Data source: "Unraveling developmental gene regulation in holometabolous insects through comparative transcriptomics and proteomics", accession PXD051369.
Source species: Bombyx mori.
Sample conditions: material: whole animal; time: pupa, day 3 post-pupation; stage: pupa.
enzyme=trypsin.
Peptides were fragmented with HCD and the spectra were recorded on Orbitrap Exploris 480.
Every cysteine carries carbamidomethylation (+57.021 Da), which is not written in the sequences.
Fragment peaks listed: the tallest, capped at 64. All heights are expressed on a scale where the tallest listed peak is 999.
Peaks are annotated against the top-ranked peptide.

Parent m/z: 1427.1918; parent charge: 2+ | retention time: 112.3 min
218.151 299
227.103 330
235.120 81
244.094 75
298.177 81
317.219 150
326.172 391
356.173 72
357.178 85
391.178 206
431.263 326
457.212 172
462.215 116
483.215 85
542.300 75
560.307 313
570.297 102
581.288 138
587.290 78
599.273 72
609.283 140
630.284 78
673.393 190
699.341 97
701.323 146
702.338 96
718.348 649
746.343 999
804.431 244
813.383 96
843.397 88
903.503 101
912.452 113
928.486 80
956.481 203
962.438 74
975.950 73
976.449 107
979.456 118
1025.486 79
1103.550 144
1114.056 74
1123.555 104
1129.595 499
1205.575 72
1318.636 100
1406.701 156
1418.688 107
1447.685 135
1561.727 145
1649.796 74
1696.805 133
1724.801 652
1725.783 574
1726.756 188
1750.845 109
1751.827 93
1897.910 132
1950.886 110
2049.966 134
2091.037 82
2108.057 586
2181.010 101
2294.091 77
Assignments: 218.151 is y2, 317.219 is y3, 431.263 is y4, 560.307 is y5, 673.393 is y6, 804.431 is y7, 903.503 is y8, 1129.595 is y10, 1406.701 is y13, 1649.796 is y15, 1750.845 is y16, 1897.910 is y17, 2108.057 is y19, 391.178 is b3, 609.283 is b5, 746.343 is b6, 843.397 is b7, 956.481 is b8, 1103.550 is b9, 1318.636 is b11, 1447.685 is b12, 1561.727 is b14, 1724.801 is b15, 1950.886 is b17, 975.950 is b17 2+, 2049.966 is b18, 1025.486 is b18 2+, 2181.010 is b19, 2294.091 is b20, 542.300 is y5-H2O, 2091.037 is y19-NH3, 1114.056 is y20-H2O 2+, 581.288 is a5, 718.348 is a6, 928.486 is a8, 1696.805 is a15, 1418.688 is precursor-NH3 2+, 227.103 is internal-PE, 235.120 is internal-HP, 244.094 is internal-NE, 326.172 is internal-PEV, 356.173 is internal-FAH, 357.178 is internal-IEN, 457.212 is internal-PEVM, 462.215 is internal-GWFA, 570.297 is internal-PEVMI, 699.341 is internal-PEVMIE, 976.449 is b17 2+ M+1
Candidate: FGWFAHPIFTNEGGYPEVMIENVAK
How sure: near certain
Alternatives: none
Elemental formula: C135H189N31O36S
Monoisotopic mass: 2852.3632 Da
Precursor mass error: +2.0 ppm
Explained intensity: 82%
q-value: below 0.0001